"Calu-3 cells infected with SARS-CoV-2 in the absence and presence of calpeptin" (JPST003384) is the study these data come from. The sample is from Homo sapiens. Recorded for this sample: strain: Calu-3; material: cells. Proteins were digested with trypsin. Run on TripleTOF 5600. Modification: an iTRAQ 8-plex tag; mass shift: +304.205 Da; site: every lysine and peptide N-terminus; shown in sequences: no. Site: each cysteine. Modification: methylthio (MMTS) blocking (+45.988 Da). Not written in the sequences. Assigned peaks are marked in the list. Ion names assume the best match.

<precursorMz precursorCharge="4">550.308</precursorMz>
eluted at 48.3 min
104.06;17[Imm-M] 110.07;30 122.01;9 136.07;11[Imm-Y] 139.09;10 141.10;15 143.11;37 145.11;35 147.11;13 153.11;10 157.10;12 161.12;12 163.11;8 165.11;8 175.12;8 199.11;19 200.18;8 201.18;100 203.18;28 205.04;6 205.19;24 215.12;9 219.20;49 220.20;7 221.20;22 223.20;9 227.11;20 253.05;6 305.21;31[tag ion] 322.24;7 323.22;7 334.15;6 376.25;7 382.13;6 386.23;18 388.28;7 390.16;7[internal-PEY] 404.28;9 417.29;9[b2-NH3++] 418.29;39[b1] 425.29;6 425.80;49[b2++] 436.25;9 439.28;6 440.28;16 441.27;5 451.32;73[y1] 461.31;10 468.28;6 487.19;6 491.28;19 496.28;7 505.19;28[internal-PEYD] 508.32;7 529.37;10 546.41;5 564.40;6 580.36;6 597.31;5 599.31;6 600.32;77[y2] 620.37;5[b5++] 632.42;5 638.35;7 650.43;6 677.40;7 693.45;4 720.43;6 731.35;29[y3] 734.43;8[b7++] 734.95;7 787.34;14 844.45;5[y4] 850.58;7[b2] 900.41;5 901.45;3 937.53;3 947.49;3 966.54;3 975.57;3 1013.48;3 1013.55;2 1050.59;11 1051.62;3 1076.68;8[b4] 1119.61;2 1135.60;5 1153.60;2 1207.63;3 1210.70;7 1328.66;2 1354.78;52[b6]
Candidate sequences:
1. LKPEYDIMCK: near certain, 99%
Modified residues: only the fixed ones
Elemental formula: C77[13C]21H164N21[15N]3O25S3
Calculated monoisotopic mass: 2197.2077 Da
Cleavages seen: 8 of 9
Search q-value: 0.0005
From protein: Obg-like ATPase 1 (OLA1, Q9NTK5)
Residues: 179-188
Neutral mass: 2197.203 Da
Residues the ladder does not order: P3-E4